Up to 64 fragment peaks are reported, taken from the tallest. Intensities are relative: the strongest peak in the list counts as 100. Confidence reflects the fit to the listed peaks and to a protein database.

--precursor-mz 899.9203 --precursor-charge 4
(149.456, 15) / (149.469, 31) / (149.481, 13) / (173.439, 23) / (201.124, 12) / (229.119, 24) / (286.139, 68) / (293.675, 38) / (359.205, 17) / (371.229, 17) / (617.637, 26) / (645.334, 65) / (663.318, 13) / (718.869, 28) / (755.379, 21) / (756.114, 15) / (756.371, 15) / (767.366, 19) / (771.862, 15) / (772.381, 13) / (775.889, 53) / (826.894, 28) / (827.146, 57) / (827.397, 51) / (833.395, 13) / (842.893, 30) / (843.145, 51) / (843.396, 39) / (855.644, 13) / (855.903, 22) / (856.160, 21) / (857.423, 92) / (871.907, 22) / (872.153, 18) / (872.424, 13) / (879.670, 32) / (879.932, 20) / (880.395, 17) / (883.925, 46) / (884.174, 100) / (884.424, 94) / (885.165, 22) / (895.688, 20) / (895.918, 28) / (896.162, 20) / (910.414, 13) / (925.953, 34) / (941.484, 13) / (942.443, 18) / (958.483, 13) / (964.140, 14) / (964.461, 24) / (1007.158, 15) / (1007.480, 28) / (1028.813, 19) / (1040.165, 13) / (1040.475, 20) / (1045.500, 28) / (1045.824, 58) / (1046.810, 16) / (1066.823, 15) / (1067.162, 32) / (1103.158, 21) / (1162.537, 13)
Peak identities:
ion	m/z
p-CH4SO⁴⁺+i	884.17
p-CH4SO⁴⁺+2i	884.42
y15²⁺	857.42
b3	286.14
y12²⁺	645.33
y14²⁺	775.89
y28⁴⁺+i	843.15
p-CH4SO⁴⁺	883.93
y28⁴⁺+2i	843.40
y5²⁺	293.68
y16²⁺	925.95
y26³⁺+i	1067.16
y28⁴⁺	842.89
y13²⁺	718.87
y16³⁺	617.64
b2	229.12
y7-NH3	755.38
y3	359.21
b21³⁺	880.40
y26³⁺	1066.82
y17³⁺	663.32
y9-NH3	941.48
a2	201.12
Ranking:
1. LDGLDEEENKRYM(+15.99)HHYNFPAYSVGEARPSR	0.90
PTMs: oxidation on M13
Theoretical neutral mass: 3595.6539 Da
Precursor error: -0.5 ppm
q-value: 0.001
Taxon: Clostridioides difficile
Order taken from the database: L1-D2, D5-M13, P19-Y21, S22-E25, A26-R27, P28-R30

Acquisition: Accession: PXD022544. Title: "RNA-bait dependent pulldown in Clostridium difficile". Species: Clostridioides difficile 630. The sample: strain: 630; material: cell lysate; extract: RNA-bait pull-down eluate (streptavidin beads). The peptides result from digestion with trypsin. Mass spectrometer: Orbitrap Fusion. Fragmentation method: HCD.